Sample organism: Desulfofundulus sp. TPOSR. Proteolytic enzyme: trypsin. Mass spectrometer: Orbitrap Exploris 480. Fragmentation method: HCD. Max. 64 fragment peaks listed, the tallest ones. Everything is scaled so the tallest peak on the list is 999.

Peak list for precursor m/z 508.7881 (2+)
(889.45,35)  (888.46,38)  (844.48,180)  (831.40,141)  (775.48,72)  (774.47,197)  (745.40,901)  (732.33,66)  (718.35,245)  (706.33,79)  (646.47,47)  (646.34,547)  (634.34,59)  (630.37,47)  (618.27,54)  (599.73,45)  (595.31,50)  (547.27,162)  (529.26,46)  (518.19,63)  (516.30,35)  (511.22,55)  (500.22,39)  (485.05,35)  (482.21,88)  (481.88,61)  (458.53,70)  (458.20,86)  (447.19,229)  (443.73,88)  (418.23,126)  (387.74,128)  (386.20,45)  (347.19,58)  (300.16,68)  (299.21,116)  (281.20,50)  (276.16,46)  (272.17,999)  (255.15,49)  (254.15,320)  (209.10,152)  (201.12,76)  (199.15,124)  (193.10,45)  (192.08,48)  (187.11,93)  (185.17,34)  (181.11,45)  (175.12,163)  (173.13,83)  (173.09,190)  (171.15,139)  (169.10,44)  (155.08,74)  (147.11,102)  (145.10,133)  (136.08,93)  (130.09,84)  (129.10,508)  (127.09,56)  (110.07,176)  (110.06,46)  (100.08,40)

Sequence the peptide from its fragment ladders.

The neutral mass calculated from the precursor m/z 508.7881 and charge 2+ is 1015.562 Da.

Starting from water plus a proton (19.018), the y series reads from the C-terminus:
y1 147.11: +128.09 = K
y2 276.16: +129.05 = E
y3 347.19: +71.03 = A
y4 418.23: +71.04 = A
y5 547.27: +129.04 = E
y6 646.34: +99.07 = V
y7 745.40: +99.06 = V
y8 844.48: +99.08 = V
Last y ion to whole peptide (MH+): 172.09 = a gap consistent with A + T

Reading, N- to C-terminus: [gap 172.09]VVVEAAEK (unresolved stretches are given as masses).

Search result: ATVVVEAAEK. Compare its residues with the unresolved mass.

- AT: calculated 172.085, observed 172.09
Whole peptide: calculated 1015.555 Da, measured 1015.562.

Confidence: 99%
Ion assignments: 745.40 [y7]; 646.34 [y6]; 129.10 [y1-H2O]; 254.15 [b3-H2O]; 173.09 [b2]; 844.48 [y8]; 547.27 [y5]; 145.10 [a2]; 418.23 [y4]; 147.11 [y1]; 130.09 [y1-NH3]; 155.08 [b2-H2O]; 300.16 [VEA internal]; 347.19 [y3]; 529.26 [y5-H2O]; 276.16 [y2]